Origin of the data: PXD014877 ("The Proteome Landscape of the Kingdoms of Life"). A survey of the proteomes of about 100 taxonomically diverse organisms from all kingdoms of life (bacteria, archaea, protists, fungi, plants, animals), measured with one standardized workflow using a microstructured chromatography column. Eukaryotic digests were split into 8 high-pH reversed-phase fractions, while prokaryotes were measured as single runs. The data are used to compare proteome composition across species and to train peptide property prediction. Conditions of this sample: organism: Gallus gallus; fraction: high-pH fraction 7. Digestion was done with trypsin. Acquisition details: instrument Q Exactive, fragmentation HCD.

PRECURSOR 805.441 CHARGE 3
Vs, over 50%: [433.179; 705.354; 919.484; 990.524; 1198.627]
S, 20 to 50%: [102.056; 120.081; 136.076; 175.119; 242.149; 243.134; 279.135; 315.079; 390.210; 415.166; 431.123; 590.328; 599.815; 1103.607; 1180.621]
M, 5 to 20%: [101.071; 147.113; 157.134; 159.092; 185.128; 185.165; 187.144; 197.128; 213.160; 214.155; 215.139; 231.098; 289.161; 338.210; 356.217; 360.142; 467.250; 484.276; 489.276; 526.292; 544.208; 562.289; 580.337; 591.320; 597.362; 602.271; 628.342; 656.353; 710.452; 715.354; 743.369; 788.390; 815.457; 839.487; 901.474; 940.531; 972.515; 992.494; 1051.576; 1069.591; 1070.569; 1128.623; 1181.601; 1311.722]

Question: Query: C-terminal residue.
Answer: R (arginine).

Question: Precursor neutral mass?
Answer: 2413.301 Da, from (m/z − 1.00728) × 3.

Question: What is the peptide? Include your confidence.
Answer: QILELLETEELLALTDTVTNR
Match confidence: 99%

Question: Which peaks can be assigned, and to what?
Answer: a1 101.071; imm(E) 102.056; int LA-CO 157.134; y1 175.119; int LA 185.128; int LT-CO 187.144; int LT-H2O 197.128; a2 214.155; int LT 215.139; int ET 231.098; b2 242.149; int LE 243.134; y2 289.161; b3-NH3 338.210; int ILE 356.217; int ETE 360.142; y3 390.210; b4-NH3 467.250; b4 484.276; y4 489.276; b5-NH3 580.337; y5 590.328; b5 597.362; y6 705.354; b6 710.452; y7-H2O 788.390; b7 839.487; y8-H2O 901.474; y8 919.484; b8 940.531; y9-H2O 972.515; y9 990.524; b9-H2O 1051.576; b9 1069.591; y10 1103.607; b10-H2O 1180.621; b10-NH3 1181.601; b10 1198.627; b11 1311.722

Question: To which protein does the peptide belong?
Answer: Chromosome 3 open reading frame 38 (C3orf38, E1C7U8, Gallus gallus), residues 16 to 36.

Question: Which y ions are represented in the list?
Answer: y1, y2, y3, y4, y5, y6, y8, y9 and y10.